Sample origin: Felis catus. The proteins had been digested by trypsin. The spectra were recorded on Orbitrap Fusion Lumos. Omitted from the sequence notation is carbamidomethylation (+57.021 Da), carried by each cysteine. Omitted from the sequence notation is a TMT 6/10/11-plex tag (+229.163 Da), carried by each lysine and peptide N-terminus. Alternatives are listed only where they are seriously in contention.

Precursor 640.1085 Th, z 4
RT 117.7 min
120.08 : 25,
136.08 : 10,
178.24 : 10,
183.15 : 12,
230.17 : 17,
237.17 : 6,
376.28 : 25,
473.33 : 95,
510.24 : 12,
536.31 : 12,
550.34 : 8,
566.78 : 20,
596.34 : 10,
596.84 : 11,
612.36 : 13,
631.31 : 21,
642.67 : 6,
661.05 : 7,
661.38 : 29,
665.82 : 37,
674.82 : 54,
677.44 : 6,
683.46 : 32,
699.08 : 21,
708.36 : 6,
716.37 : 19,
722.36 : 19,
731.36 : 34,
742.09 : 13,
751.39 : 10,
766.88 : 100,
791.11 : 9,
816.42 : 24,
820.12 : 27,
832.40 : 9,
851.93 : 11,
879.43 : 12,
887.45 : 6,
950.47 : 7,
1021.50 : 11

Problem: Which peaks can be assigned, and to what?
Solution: 766.88 b(12) 2+, 473.33 y(2), 674.82 b(10) 2+, 665.82 b(10)-H2O 2+, 731.36 b(11) 2+, 683.46 y(4), 376.28 y(1), 816.42 b(13) 2+, 631.31 b(9) 2+, 566.78 b(8) 2+, 722.36 b(11)-H2O 2+, 230.17 whole tag, 510.24 b(7) 2+, 851.93 b(14) 2+, 237.17 y(2) 2+, 887.45 b(15) 2+

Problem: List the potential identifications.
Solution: RGTDECAIESIAVAATPIPK - 99%

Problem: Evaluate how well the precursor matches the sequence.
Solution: Theory gives m/z 640.1070; the error is then +2.4 ppm.

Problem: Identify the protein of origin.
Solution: Dipeptidyl peptidase 1 (CTSC, A0ABI7Y3X7), residues 443 to 462.